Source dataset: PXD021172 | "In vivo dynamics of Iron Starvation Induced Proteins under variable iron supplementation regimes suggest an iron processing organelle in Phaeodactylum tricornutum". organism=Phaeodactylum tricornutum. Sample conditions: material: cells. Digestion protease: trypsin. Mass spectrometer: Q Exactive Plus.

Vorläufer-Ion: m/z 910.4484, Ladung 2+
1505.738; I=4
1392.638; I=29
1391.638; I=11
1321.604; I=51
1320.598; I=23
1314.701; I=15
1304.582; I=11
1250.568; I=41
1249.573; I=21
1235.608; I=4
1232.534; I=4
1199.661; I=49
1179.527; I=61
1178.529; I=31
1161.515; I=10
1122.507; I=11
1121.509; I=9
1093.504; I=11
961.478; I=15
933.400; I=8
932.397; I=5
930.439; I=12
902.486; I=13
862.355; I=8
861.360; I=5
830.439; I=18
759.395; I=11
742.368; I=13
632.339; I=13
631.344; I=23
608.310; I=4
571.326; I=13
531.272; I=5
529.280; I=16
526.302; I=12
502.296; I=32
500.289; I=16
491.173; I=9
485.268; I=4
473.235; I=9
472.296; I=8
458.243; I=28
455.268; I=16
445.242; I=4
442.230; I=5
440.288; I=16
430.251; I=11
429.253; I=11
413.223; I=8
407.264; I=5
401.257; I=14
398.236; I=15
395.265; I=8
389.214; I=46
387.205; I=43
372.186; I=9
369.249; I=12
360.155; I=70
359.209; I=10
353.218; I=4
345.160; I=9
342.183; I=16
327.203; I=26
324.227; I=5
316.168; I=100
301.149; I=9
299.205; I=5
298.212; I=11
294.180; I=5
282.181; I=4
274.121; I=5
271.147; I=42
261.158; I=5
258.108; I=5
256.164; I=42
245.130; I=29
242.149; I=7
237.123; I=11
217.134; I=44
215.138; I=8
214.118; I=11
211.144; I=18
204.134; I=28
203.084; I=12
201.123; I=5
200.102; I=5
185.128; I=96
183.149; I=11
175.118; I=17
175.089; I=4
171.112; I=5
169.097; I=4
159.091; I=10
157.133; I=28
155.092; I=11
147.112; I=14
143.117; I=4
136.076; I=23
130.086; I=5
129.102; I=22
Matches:
* LAMLAAAGC[Carbamidomethyl]MAQELANGK | 99%
Chemical formula: C75H130N22O24S3
Bonds covered: 15 of 17
Organism: Phaeodactylum tricornutum
Order taken from the database: L1-A2, A15-N16
Labelled peaks:
316.168  b3
185.128  b2
389.214  y4
387.205  AMLA internal
256.164  LAA internal
502.296  y5
1178.529  y11
157.133  a2
204.134  y2
327.203  LAAA internal
1320.598  y13
631.344  y6
129.102  y1-H2O
1249.573  y12
830.439  y8
500.289  b5
961.478  y9
401.257  a4
147.112  y1
742.368  y7-NH3
571.326  b6
1391.638  y14
429.253  b4
759.395  y7
1122.507  y10 isotope
214.118  AAA internal
372.186  y4-NH3
301.149  y3-NH3
1121.509  y10
491.173  C[Carbamidomethyl]MAQ internal
472.296  a5
200.102  AAG internal
130.086  y1-NH3
442.230  AQEL internal
1232.534  y12-NH3
485.268  y5-NH3